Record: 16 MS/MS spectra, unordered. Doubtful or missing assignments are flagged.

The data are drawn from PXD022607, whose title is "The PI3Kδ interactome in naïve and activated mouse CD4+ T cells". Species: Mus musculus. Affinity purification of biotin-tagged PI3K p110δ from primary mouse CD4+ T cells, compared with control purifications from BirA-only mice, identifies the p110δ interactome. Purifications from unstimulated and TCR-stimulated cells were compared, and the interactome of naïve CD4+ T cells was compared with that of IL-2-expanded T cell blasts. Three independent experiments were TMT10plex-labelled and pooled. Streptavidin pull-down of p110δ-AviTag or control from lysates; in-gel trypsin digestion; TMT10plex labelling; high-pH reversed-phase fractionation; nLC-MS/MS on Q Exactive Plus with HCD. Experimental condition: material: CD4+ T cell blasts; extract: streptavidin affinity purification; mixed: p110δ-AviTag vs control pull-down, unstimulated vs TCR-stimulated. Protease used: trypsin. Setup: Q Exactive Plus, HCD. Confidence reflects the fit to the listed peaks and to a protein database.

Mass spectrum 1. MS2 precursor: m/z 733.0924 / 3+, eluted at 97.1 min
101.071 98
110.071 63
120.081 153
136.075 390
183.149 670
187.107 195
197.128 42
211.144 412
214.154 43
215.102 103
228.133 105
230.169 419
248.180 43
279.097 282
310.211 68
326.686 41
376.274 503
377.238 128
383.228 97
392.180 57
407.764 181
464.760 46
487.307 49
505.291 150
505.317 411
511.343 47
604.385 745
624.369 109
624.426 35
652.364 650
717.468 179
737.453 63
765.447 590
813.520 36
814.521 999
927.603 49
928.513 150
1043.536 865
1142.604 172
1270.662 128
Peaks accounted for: y5+ at 814.521, b6+ at 1043.536, y3+ at 604.385, int LP-CO at 183.149, b3+ at 652.364, b4+ at 765.447, y1+ at 376.274, whole tag at 230.169, int LP at 211.144, y2+ at 505.317, immonium Y at 136.075, int YD at 279.097, int DV-CO at 187.107, y5++ at 407.764, y4+ at 717.468, b7+ at 1142.604, immonium F at 120.081, b2+ at 505.291, b5+ at 928.513, b1+ at 377.238, b8+ at 1270.662, a3+ at 624.369, int VQ at 228.133, int DV at 215.102, immonium Q at 101.071, int PIV at 310.211, a4+ at 737.453, int LYD at 392.180, y2-H2O+ at 487.307, y6+ at 927.603
Likeliest peptide: [TMT6plex]-FQFLYDVQLPIVEK[TMT6plex]
Match confidence: very strong, 99%
Could also be: none
Formula: C101[13C]8H167N19[15N]2O26 | Observed mass: 2196.255 Da

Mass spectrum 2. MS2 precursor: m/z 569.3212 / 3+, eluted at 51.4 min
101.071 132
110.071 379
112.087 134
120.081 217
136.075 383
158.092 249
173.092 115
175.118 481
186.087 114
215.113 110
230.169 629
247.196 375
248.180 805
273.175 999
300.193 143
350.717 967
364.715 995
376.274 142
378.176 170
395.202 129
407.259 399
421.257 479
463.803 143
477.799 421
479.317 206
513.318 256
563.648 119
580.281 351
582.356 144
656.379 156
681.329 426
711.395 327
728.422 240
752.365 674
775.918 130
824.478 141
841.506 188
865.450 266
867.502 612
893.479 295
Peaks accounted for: b4++ at 364.715, y7+ at 752.365, whole tag at 230.169, y1+ at 175.118, b5++ at 421.257, y6+ at 681.329, b6++ at 477.799, immonium Y at 136.075, y5+ at 580.281, b4-NH3+ at 711.395, y8+ at 865.450, b7++ at 513.318, y1-NH3+ at 158.092, b4+ at 728.422, b5+ at 841.506, y3-NH3+ at 378.176, b10++ at 656.379, b3-NH3+ at 582.356, b3++ at 300.193, b5-NH3+ at 824.478, immonium R-NH3 at 112.087, immonium Q at 101.071, y3+ at 395.202, prec-NH3+++ at 563.648, int AT at 173.092, int GQ at 186.087, y2-NH3+ at 215.113
Likeliest peptide: [TMT6plex]-RVNELIATGQYGR
Match confidence: very strong, 99%
Could also be: none
Formula: C71[13C]4H125N22[15N]O22 | Observed mass: 1704.942 Da

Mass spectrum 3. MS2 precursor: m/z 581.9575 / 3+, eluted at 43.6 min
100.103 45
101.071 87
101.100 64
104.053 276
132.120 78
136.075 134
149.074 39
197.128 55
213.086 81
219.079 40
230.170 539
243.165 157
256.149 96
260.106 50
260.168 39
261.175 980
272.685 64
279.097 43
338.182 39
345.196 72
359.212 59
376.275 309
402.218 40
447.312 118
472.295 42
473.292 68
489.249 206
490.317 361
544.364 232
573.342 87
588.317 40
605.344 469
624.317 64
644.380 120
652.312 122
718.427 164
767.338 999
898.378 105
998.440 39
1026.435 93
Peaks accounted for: b5+ at 767.338, whole tag at 230.170, y3+ at 605.344, y2+ at 490.317, y1+ at 376.275, immonium M at 104.053, b3+ at 489.249, y4+ at 718.427, immonium Y at 136.075, b4+ at 652.312, b6+ at 898.378, b7+ at 1026.435, immonium Q at 101.071, b1+ at 345.196, y2-NH3+ at 473.292, a4+ at 624.317, int MQ at 260.106, int YD at 279.097, b2+ at 402.218, y3-NH3+ at 588.317, a7+ at 998.440
Likeliest peptide: [TMT6plex]-DGSYDMQIDNK[TMT6plex]
Match confidence: very strong, 99%
Could also be: none
Formula: C68[13C]8H120N16[15N]2O26S | Observed mass: 1742.851 Da

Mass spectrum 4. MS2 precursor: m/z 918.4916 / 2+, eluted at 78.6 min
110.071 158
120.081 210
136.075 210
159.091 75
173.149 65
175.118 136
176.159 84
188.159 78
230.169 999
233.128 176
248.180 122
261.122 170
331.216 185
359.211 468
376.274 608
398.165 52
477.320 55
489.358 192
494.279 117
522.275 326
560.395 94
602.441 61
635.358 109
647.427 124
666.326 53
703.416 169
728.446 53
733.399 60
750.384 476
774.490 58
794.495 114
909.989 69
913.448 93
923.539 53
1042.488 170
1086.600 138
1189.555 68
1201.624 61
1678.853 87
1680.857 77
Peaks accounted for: whole tag at 230.169, y1+ at 376.274, b4+ at 750.384, b1+ at 359.211, b2+ at 522.275, immonium F at 120.081, immonium Y at 136.075, y2+ at 489.358, a1+ at 331.216, b6+ at 1042.488, y7+ at 1086.600, y4+ at 647.427, a2+ at 494.279, y5+ at 794.495, b3+ at 635.358, y3+ at 560.395, b5+ at 913.448, b7+ at 1189.555, y8+ at 1201.624, y6+ at 923.539
Likeliest peptide: [TMT6plex]-EYIDYEFSALK[TMT6plex]
Match confidence: very strong, 99%
Could also be: none
Formula: C81[13C]8H132N14[15N]2O25 | Observed mass: 1834.969 Da

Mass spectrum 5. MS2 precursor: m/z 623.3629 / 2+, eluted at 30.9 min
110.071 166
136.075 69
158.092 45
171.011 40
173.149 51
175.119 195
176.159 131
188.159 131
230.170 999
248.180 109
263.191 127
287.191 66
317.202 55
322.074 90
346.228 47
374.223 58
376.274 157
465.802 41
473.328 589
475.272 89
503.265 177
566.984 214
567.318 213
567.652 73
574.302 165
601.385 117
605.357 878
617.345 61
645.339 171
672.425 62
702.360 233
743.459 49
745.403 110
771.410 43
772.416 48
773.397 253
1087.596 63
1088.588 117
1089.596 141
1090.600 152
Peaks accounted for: whole tag at 230.170, y2+ at 473.328, b7+ at 773.397, b6+ at 702.360, b3+ at 503.265, b5+ at 645.339, b4+ at 574.302, y1+ at 376.274, y4+ at 601.385, a7+ at 745.403, a3+ at 475.272, b1+ at 287.191, y5+ at 672.425, a5+ at 617.345, b2+ at 374.223, y6+ at 743.459, a2+ at 346.228
Likeliest peptide: [TMT6plex]-GSEAAGAPK[TMT6plex]
Match confidence: very strong, 99%
Could also be: none
Formula: C48[13C]8H94N12[15N]2O17 | Observed mass: 1244.711 Da

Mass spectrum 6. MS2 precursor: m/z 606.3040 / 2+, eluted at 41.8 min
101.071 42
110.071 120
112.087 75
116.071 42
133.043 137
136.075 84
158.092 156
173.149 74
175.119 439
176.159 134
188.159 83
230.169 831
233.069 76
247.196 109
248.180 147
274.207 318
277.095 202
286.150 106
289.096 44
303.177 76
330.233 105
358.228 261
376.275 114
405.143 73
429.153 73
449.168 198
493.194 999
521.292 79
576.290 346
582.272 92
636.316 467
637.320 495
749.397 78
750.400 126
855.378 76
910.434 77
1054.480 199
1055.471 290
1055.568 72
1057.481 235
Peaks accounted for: whole tag at 230.169, b3+ at 636.316, y1+ at 175.119, y4+ at 576.290, b1+ at 358.228, y1-NH3+ at 158.092, immonium C(cam) at 133.043, y2-NH3+ at 286.150, a1+ at 330.233, immonium Y at 136.075, b2+ at 521.292, b4+ at 749.397, y2+ at 303.177, immonium R-NH3 at 112.087, immonium Q at 101.071
Likeliest peptide: [TMT6plex]-QYDLC[Carbamidomethyl]QR
Match confidence: very strong, 99%
Could also be: none
Formula: C48[13C]4H83N14[15N]O16S | Observed mass: 1210.593 Da

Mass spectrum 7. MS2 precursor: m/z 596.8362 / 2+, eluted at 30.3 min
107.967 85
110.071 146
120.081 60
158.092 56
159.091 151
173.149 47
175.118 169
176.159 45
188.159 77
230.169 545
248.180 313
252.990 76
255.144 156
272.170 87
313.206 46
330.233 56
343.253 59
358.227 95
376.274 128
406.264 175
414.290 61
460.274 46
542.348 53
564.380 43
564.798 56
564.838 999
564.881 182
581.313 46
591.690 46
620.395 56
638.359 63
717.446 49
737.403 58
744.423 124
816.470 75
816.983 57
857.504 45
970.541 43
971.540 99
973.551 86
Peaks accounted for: prec-CH4SO++ at 564.838, whole tag at 230.169, y1+ at 175.118, y2-NH3+ at 255.144, b5-CH4SO+ at 744.423, y2+ at 272.170, y7+ at 816.470, immonium F at 120.081, y1-NH3+ at 158.092, b2-CH4SO+ at 460.274, b6-CH4SO+ at 857.504
Likeliest peptide: [TMT6plex]-M[Oxidation]FVGQIPR
Match confidence: strong, 90%
Could also be: none
Formula: C51[13C]4H90N13[15N]O13S | Observed mass: 1191.658 Da

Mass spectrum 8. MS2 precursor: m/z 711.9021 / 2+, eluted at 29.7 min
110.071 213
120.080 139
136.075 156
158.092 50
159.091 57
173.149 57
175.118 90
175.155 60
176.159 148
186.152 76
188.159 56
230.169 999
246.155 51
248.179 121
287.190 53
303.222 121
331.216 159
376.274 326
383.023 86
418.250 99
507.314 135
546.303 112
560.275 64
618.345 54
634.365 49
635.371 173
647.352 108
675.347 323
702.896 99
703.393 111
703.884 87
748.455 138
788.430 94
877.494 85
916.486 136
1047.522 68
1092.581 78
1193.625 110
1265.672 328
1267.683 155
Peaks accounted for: whole tag at 230.169, y1+ at 376.274, b4+ at 675.347, y3+ at 635.371, b1+ at 331.216, y4+ at 748.455, b6+ at 916.486, y2+ at 507.314, a1+ at 303.222, b3+ at 546.303, prec-NH3++ at 703.393, a4+ at 647.352, prec-H2O++ at 702.896, b2+ at 418.250, b5+ at 788.430, y5+ at 877.494, y7+ at 1092.581, b7+ at 1047.522, y3-NH3+ at 618.345
Likeliest peptide: [TMT6plex]-TSQEIQMK[TMT6plex]
Match confidence: weak, 50%
Could also be: [TMT6plex]-TSQELQMK[TMT6plex] (weak, 50%)
Mass alone cannot separate the I and L versions.
Observed mass: 1421.790 Da

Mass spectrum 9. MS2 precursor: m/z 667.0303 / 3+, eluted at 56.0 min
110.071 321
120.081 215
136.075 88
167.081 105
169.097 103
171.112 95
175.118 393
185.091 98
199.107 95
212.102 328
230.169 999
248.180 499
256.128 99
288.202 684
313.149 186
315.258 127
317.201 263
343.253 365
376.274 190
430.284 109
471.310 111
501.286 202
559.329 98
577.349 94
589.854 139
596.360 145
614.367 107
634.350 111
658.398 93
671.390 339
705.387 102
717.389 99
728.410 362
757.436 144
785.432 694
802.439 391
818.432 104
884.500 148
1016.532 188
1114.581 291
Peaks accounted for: whole tag at 230.169, y2+ at 288.202, y1+ at 175.118, b1+ at 343.253, b6+ at 728.410, b5+ at 671.390, y10+ at 1016.532, int SGPA at 313.149, a1+ at 315.258, y8+ at 818.432, y7+ at 717.389, int PAS at 256.128
Likeliest peptide: [TMT6plex]-LPSGSGPASPTTGSAVDIR
Match confidence: strong, 85%
Could also be: none
Formula: C82[13C]4H144N23[15N]O30 | Observed mass: 1998.069 Da
Looks chimeric with: [TMT6plex]-SPSLGNVPNTPASTISAR [z=3] - b3+ at 501.286, b4+ at 614.367, y6+ at 634.350, y7+ at 705.387, b6+ at 785.432, y8+ at 802.439, b7+ at 884.500, y11+ at 1114.581

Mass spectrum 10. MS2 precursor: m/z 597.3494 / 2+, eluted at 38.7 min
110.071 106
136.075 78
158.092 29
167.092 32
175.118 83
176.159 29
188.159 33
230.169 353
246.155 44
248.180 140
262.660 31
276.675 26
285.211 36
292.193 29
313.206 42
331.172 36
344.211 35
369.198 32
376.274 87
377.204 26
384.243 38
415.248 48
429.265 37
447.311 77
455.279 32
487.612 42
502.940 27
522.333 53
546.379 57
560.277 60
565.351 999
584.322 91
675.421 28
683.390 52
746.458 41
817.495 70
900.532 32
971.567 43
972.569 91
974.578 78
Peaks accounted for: prec-CH4SO++ at 565.351, whole tag at 230.169, b4-CH4SO+ at 584.322, y1+ at 376.274, y2+ at 447.311, y6+ at 817.495, y3+ at 546.379, b5-CH4SO+ at 683.390, y5+ at 746.458, b2-CH4SO+ at 384.243, b3-CH4SO+ at 455.279, y4+ at 675.421, b1+ at 377.204
Likeliest peptide: [TMT6plex]-M[Oxidation]AAEVAK[TMT6plex]
Match confidence: strong, 90%
Could also be: none
Formula: C46[13C]8H94N10[15N]2O15S | Observed mass: 1192.684 Da

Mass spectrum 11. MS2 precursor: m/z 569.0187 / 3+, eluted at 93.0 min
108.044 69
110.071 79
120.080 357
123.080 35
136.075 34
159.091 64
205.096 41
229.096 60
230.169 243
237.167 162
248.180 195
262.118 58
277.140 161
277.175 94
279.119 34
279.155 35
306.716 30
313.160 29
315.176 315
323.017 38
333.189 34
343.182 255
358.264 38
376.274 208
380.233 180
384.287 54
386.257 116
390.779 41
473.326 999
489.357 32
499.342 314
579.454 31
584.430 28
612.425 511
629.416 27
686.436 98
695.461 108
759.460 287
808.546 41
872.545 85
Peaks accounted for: y2+ at 473.326, b4+ at 612.425, immonium F at 120.080, b3+ at 499.342, b5+ at 759.460, whole tag at 230.169, y1+ at 376.274, y2++ at 237.167, b2+ at 386.257, b5-CH4SO+ at 695.461, y5+ at 686.436, b6+ at 872.545, int FGG at 262.118, int FG at 205.096, b6-CH4SO+ at 808.546, a2+ at 358.264, a4+ at 584.430, y4+ at 629.416
Likeliest peptide: [TMT6plex]-GVLLM[Oxidation]LFGGVPK[TMT6plex]
Match confidence: very strong, 99%
Could also be: none
Formula: C75[13C]8H139N15[15N]2O18S | Observed mass: 1704.034 Da

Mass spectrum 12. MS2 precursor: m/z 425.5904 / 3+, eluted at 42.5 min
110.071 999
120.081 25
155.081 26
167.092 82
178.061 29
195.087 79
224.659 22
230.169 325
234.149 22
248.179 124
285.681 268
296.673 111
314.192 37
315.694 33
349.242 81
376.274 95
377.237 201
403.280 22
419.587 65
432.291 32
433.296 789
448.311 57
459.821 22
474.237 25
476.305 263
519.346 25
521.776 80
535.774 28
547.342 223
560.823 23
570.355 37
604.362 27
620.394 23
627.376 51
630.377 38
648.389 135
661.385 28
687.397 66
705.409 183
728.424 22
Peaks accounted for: immonium H at 110.071, y2+ at 433.296, whole tag at 230.169, y3++ at 285.681, b2+ at 476.305, b3+ at 547.342, b1+ at 377.237, b5+ at 705.409, b4+ at 648.389, y1+ at 376.274, int GH-CO at 167.092, a1+ at 349.242, int GH at 195.087, b5-H2O+ at 687.397, prec-H2O+++ at 419.587, a2+ at 448.311, y4+ at 627.376, b4-H2O+ at 630.377, y3+ at 570.355, y4++ at 314.192, immonium F at 120.081, a3+ at 519.346, a4+ at 620.394, y5+ at 728.424
Likeliest peptide: [TMT6plex]-FVATGHGK[TMT6plex]
Match confidence: very strong, 99%
Could also be: none
Formula: C53[13C]8H97N13[15N]2O14 | Observed mass: 1273.749 Da

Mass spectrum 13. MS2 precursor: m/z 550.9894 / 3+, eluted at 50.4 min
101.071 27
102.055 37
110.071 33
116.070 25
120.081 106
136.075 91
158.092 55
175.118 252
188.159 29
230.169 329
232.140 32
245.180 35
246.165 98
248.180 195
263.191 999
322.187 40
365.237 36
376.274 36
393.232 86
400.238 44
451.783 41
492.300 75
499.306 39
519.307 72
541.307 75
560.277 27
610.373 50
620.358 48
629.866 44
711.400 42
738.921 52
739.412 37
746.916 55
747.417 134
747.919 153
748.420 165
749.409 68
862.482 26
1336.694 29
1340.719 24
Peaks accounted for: whole tag at 230.169, y1+ at 175.118, immonium Y at 136.075, b1+ at 393.232, b2+ at 492.300, y1-NH3+ at 158.092, b8++ at 738.921, b6++ at 610.373, b3+ at 620.358, y8++ at 629.866, y5++ at 451.783, immonium E at 102.055, a1+ at 365.237, immonium Q at 101.071, b5+ at 862.482
Likeliest peptide: [TMT6plex]-YVQELK[TMT6plex]QER
Match confidence: very strong, 99%
Could also be: none
Formula: C68[13C]8H125N17[15N]2O21 | Observed mass: 1649.946 Da

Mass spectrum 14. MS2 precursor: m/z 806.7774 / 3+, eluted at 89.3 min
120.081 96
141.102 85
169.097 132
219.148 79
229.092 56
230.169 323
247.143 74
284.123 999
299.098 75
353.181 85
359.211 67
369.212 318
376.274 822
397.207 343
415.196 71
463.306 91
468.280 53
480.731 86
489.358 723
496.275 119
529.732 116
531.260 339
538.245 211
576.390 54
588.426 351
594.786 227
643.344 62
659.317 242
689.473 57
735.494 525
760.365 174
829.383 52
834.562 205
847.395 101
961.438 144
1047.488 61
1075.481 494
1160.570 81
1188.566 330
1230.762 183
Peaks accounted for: int PAD at 284.123, y1+ at 376.274, y2+ at 489.358, y4+ at 735.494, b8+ at 1075.481, y3+ at 588.426, int IPAD at 397.207, b3+ at 531.260, b9+ at 1188.566, whole tag at 230.169, b4+ at 659.317, y5+ at 834.562, y9+ at 1230.762, b5+ at 760.365, b7+ at 961.438, int PA at 169.097, int PADIV at 496.275, b6+ at 847.395, immonium F at 120.081, int PA-CO at 141.102, a9+ at 1160.570, int VF-CO at 219.148, int VF at 247.143, b1+ at 359.211, int PADIVF at 643.344, a8+ at 1047.488, int NN at 229.092, b6-H2O+ at 829.383
Likeliest peptide: [TMT6plex]-EGDQTSNNIPADIVFVLK[TMT6plex]
Match confidence: very strong, 99%
Could also be: none
Formula: C102[13C]8H178N24[15N]2O34 | Observed mass: 2417.310 Da

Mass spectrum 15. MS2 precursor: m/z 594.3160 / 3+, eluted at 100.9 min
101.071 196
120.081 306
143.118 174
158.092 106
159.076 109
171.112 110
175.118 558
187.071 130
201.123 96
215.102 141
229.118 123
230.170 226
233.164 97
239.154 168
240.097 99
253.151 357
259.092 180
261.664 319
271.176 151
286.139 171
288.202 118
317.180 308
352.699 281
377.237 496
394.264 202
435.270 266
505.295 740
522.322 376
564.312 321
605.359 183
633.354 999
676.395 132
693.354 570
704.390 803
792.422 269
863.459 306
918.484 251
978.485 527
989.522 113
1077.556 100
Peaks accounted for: b3+ at 633.354, b4+ at 704.390, b2+ at 505.295, y5+ at 693.354, y1+ at 175.118, y8+ at 978.485, b1+ at 377.237, y4+ at 564.312, y7+ at 863.459, immonium F at 120.081, y6+ at 792.422, y3+ at 435.270, b6+ at 918.484, whole tag at 230.170, immonium Q at 101.071, a3+ at 605.359, int EE at 259.092, int AV-CO at 143.118, int AVD at 286.139, y2-NH3+ at 271.176, int VD at 215.102, a4+ at 676.395, int DA at 187.071, int VE at 229.118, y2+ at 288.202, b7+ at 989.522, int AV at 171.112, int DA-CO at 159.076, y1-NH3+ at 158.092, y9+ at 1077.556, int VE-CO at 201.123
Likeliest peptide: [TMT6plex]-FQQAVDAVEEFLR
Match confidence: very strong, 99%
Could also be: none
Formula: C78[13C]4H126N19[15N]O24 | Observed mass: 1779.926 Da

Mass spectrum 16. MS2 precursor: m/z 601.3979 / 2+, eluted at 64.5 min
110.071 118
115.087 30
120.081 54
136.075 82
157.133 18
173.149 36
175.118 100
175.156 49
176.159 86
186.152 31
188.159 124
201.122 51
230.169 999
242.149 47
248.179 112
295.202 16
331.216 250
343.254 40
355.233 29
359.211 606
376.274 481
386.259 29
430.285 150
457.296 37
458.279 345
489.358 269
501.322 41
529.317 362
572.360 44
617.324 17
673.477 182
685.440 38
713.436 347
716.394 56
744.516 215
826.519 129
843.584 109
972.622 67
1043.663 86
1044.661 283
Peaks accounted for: whole tag at 230.169, b1+ at 359.211, y1+ at 376.274, b3+ at 529.317, b5+ at 713.436, b2+ at 458.279, y2+ at 489.358, a1+ at 331.216, y5+ at 744.516, y4+ at 673.477, a2+ at 430.285, b6+ at 826.519, y6+ at 843.584, int VAA at 242.149, a3+ at 501.322, a5+ at 685.440, int VAAL at 355.233
Likeliest peptide: [TMT6plex]-EVAALLK[TMT6plex]
Match confidence: strong, 95%
Could also be: none
Formula: C50[13C]8H102N10[15N]2O14 | Observed mass: 1200.781 Da